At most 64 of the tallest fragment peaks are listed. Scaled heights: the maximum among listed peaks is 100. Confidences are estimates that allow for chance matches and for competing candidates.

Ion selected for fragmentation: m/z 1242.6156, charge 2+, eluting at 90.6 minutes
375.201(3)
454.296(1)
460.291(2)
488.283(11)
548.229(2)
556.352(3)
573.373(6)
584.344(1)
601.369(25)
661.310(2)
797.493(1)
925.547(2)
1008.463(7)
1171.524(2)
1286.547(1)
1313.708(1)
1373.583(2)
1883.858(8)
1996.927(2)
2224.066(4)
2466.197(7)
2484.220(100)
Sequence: IFNLLPVQSVSDYPYSLEDER (99%)
Molecular formula: C113H170N26O37
Precursor mass error: -2.2 ppm
Explained intensity: 94%
Bond coverage: 12 of 20
Neutral mass: 2483.217 Da
Order taken from the database: I1-F2, P6-V7, S9-V10, P14-S16, E18-R21
Interpreted peaks:
| m/z | ion |
|---|---|
| 548.229 | y4+ |
| 661.310 | y5+ |
| 1008.463 | y8+ |
| 1171.524 | y9+ |
| 1286.547 | y10+ |
| 1373.583 | y11+ |
| 1883.858 | y16+ |
| 1996.927 | y17+ |
| 2224.066 | y19+ |
| 375.201 | b3+ |
| 488.283 | b4+ |
| 601.369 | b5+ |
| 797.493 | b7+ |
| 925.547 | b8+ |
| 1313.708 | b12+ |
| 584.344 | b5-NH3+ |
| 460.291 | a4+ |
| 573.373 | a5+ |
| 2484.220 | precursor+ |

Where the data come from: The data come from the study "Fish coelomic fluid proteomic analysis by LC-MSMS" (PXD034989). The proteins underwent trypsin digestion. What were the spectra measured on? timsTOF Pro.